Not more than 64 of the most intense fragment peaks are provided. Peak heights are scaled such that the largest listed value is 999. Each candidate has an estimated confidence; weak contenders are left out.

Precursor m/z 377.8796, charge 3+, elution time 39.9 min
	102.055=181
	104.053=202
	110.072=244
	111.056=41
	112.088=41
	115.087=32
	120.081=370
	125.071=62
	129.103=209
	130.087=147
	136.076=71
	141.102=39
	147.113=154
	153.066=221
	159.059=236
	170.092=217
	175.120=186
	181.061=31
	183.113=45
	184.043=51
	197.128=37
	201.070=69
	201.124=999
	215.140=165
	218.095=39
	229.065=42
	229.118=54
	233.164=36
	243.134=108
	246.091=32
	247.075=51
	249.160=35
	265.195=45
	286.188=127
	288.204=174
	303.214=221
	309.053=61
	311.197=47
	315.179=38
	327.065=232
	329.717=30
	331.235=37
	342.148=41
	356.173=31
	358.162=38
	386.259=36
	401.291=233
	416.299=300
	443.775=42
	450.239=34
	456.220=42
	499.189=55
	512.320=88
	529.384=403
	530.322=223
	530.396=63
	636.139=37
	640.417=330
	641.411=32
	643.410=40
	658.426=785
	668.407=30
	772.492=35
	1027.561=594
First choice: NMDIELIRK (almost certain)
Mods: none
Elemental formula: C48H86N14O15S
Matched intensity: 39%
Cleavages seen: 7 of 8
Order not shown by the fragments: N1-M2
Annotated peaks: 102.06 (imm E), 104.05 (imm M), 112.09 (imm R-NH3), 129.10 (y_1-H2O), 130.09 (y_1-NH3), 147.11 (y_1), 218.10 (a_2), 229.07 (b_2-NH3), 246.09 (b_2), 265.20 (y_4^2), 286.19 (y_2-NH3), 303.21 (y_2), 329.72 (y_5^2), 358.16 (internal DIE), 386.26 (y_6^2), 416.30 (y_3), 443.78 (y_7^2), 512.32 (internal ELIR), 529.38 (y_4), 640.42 (y_5-H2O), 658.43 (y_5)

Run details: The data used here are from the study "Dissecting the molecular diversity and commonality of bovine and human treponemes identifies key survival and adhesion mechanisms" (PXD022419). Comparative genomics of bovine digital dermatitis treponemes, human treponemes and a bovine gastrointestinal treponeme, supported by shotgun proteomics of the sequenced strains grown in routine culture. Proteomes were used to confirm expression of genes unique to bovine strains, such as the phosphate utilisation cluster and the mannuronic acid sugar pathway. The sample: material: cell pellet. Proteolysis was carried out with trypsin. Acquisition was done on Q Exactive.